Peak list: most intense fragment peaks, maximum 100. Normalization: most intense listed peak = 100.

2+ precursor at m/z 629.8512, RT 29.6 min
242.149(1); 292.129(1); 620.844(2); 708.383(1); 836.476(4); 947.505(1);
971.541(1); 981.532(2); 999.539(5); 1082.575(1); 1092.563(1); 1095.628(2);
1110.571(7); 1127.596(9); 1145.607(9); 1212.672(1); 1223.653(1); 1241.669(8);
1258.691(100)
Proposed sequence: YPRYKKYQL (99%)
Chemical formula: C61H91N15O14; Theoretical neutral mass: 1257.6870 Da; Intensity explained: 84%; Protein match: Transcription regulator protein BACH2 (BACH2, Q9BYV9); Order taken from the database: P2-K5
Fragment ions: 1095.63 = y8, 708.38 = b5, 836.48 = b6, 999.54 = b7, 1127.60 = b8, 242.15 = y2-H2O, 981.53 = b7-H2O, 1110.57 = b8-NH3, 971.54 = a7, 620.84 = parent-H2O²⁺, 1258.69 = parent

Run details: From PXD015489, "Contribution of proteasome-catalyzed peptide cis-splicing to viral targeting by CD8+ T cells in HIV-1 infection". Source organism: Homo sapiens. The study asks whether proteasome-catalyzed peptide cis-splicing generates HLA class I-bound HIV-1 epitopes on infected cells. HLA-I peptides were immunoprecipitated from HIV-1-infected and uninfected human cell lines (C8166 T cells and CD4.221 single HLA allele transfectants) and sequenced de novo by LC-MS/MS to find spliced viral peptides. Recorded for this sample: strain: C8166; material: T cell line cells; treatment: HIV-1 IIIB infection; extract: HLA class I-bound peptides (W6/32 immunoprecipitation). The peptides were not produced by a protease digestion step. Instrument used: Orbitrap Fusion Lumos.